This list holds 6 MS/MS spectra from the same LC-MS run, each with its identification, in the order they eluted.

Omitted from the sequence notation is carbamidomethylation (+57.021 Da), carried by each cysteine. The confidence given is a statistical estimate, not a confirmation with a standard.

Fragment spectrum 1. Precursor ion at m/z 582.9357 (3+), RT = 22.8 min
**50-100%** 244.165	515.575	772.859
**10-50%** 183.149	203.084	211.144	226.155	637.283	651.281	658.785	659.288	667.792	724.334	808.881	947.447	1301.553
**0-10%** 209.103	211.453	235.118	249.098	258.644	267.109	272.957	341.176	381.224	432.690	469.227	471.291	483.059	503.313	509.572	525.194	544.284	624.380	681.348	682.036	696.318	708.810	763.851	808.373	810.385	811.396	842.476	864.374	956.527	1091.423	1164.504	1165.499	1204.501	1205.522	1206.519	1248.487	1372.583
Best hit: MAPIEEEHEHYHPK 99%
Elemental formula: C77H111N21O24S
Precursor mass error: +1.2 ppm
Cleavages seen: 11 of 13
Observed mass: 1745.785 Da
Order not shown by the fragments: P13-K14
Peak assignments: 244.165: y(2), 381.224: y(3), 544.284: y(4), 681.348: y(5), 341.176: y(5)(2+), 810.385: y(6), 947.447: y(7), 1205.522: y(9), 667.792: y(10)(2+), 724.334: y(11)(2+), 772.859: y(12)(2+), 515.575: y(12)(3+), 808.373: y(13)(2+), 203.084: b(2), 226.155: y(2)-18, 658.785: y(10)-18(2+), 763.851: y(12)-18(2+), 183.149: PI-28 internal, 211.144: PI internal, 235.118: HP internal, 249.098: EH-18 internal, 267.109: EH internal, 469.227: PIEE internal, 525.194: EEEH internal, 659.288: y(10)-18(2+) 13C, 808.881: y(13)(2+) 13C

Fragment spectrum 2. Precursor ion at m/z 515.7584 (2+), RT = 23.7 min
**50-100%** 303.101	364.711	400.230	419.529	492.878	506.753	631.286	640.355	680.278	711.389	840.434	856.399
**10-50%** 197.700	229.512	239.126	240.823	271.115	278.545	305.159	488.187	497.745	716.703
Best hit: [Acetyl]-MEATRPQR 90%
Elemental formula: C41H71N15O14S
Precursor mass error: -0.3 ppm
Cleavages seen: 3 of 7
Observed mass: 1029.502 Da
Order not shown by the fragments: M1-E2, A3-R5, P6-Q7
Peak assignments: 400.230: y(3), 364.711: y(6)(2+), 303.101: b(2), 631.286: b(5), 856.399: b(7), 640.355: y(5)-17, 711.389: y(6)-17, 840.434: y(7)-17, 506.753: prec-18(2+)

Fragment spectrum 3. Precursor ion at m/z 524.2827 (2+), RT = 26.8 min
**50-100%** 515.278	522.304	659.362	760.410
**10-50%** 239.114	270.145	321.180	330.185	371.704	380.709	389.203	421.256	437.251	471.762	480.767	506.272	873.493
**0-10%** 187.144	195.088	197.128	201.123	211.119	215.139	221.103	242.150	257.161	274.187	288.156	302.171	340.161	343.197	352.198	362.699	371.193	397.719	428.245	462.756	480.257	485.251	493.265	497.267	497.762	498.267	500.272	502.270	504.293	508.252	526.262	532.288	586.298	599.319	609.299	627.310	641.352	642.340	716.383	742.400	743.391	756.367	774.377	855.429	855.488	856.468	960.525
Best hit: SSLTHTFVR 99%
Elemental formula: C46H74N14O14
Precursor mass error: -0.0 ppm
Cleavages seen: 7 of 8
Observed mass: 1046.551 Da
Order not shown by the fragments: V8-R9
Peak assignments: 274.187: y(2), 421.256: y(3), 522.304: y(4), 659.362: y(5), 330.185: y(5)(2+), 760.410: y(6), 380.709: y(6)(2+), 873.493: y(7), 437.251: y(7)(2+), 960.525: y(8), 480.767: y(8)(2+), 288.156: b(3), 389.203: b(4), 526.262: b(5), 627.310: b(6), 774.377: b(7), 257.161: y(2)-17, 504.293: y(4)-18, 641.352: y(5)-18, 642.340: y(5)-17, 321.180: y(5)-18(2+), 742.400: y(6)-18, 743.391: y(6)-17, 371.704: y(6)-18(2+), 855.488: y(7)-18, 856.468: y(7)-17, 428.245: y(7)-18(2+), 471.762: y(8)-18(2+), 270.145: b(3)-18, 371.193: b(4)-18, 508.252: b(5)-18, 609.299: b(6)-18, 756.367: b(7)-18, 855.429: b(8)-18, 498.267: a(5), 515.278: prec-18(2+), 187.144: LT-28 internal, 197.128: LT-18 internal, 201.123: SL internal, 211.119: TH-28 internal, 215.139: LT internal, 221.103: TH-18 internal, 239.114: TH internal, 302.171: SLT internal, 340.161: THT internal, 352.198: LTH internal, 485.251: HTFV internal

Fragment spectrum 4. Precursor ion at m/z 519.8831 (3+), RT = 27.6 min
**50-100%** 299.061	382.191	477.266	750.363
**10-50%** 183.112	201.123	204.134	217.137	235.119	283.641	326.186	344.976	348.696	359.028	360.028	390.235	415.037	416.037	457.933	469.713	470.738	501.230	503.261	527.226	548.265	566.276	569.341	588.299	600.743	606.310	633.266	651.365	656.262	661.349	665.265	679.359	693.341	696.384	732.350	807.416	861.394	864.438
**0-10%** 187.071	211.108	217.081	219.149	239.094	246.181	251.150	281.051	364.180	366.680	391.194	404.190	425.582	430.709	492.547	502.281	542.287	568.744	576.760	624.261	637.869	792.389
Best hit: EVEM[Oxidation]DMREMTDR 99%
Elemental formula: C59H100N18O25S3
Precursor mass error: +0.4 ppm
Cleavages seen: 6 of 11
Observed mass: 1556.627 Da
Order not shown by the fragments: E1-V2, R7-M9, T10-R12
Peak assignments: 391.194: y(3), 404.190: y(6)(2+), 469.713: y(7)(2+), 527.226: y(8)(2+), 600.743: y(9)(2+), 665.265: y(10)(2+), 633.266: y(5)-18, 568.744: y(9)-64(2+), 656.262: y(10)-18(2+), 211.108: b(2)-18, 201.123: a(2)
Looks chimeric with: MLHPSLQGSESGSVK, charge 3, m/z 519.60; its peaks: 246.181: y(2), 382.191: b(3), 390.235: y(4), 477.266: y(5), 566.276: b(5), 606.310: y(6), 679.359: b(6), 693.341: y(7), 750.363: y(8), 807.416: b(7), 864.438: b(8)

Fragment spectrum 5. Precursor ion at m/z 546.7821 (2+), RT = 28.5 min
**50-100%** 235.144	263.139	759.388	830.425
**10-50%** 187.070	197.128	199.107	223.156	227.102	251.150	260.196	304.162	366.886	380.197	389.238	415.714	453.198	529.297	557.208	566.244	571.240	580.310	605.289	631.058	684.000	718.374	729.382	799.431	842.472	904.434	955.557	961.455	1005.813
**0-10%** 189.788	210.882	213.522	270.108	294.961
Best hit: VYAPDGTEIK 90%
Elemental formula: C49H77N11O17
Precursor mass error: -0.2 ppm
Cleavages seen: 4 of 9
Observed mass: 1091.550 Da
Order not shown by the fragments: V1-Y2, P4-T7, I9-K10
Peak assignments: 260.196: y(2), 389.238: y(3), 759.388: y(7), 380.197: y(7)(2+), 830.425: y(8), 415.714: y(8)(2+), 263.139: b(2), 529.297: y(5)-18, 235.144: a(2), 270.108: PDG internal
Looks chimeric with: MGGELSVDER, charge 2, m/z 546.75; its peaks: 304.162: y(2), 605.289: y(5), 718.374: y(6), 904.434: y(8), 961.455: y(9)

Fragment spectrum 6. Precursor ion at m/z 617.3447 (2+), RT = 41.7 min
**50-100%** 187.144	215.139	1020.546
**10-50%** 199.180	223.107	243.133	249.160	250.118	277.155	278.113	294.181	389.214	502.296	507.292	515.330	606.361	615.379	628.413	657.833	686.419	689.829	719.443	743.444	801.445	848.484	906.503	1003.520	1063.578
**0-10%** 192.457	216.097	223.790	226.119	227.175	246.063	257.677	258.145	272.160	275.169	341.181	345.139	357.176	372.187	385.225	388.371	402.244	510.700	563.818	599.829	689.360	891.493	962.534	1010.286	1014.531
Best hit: AVTNEIVNVFK 99%
Elemental formula: C56H92N14O17
Precursor mass error: -1.3 ppm
Cleavages seen: 7 of 10
Observed mass: 1232.675 Da
Order not shown by the fragments: A1-V2, N8-V9, F10-K11
Peak assignments: 294.181: y(2), 507.292: y(4), 606.361: y(5), 719.443: y(6), 848.484: y(7), 962.534: y(8), 1063.578: y(9), 272.160: b(3), 277.155: y(2)-17

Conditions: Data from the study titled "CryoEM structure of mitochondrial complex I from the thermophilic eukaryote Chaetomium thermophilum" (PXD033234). Organism of origin: Thermochaetoides thermophila. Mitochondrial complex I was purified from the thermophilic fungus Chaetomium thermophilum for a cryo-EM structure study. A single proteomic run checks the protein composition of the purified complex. Experimental condition: material: purified mitochondrial complex I. The proteins were cleaved with trypsin. Instrument used: Orbitrap Fusion Lumos. Fragmentation used: HCD.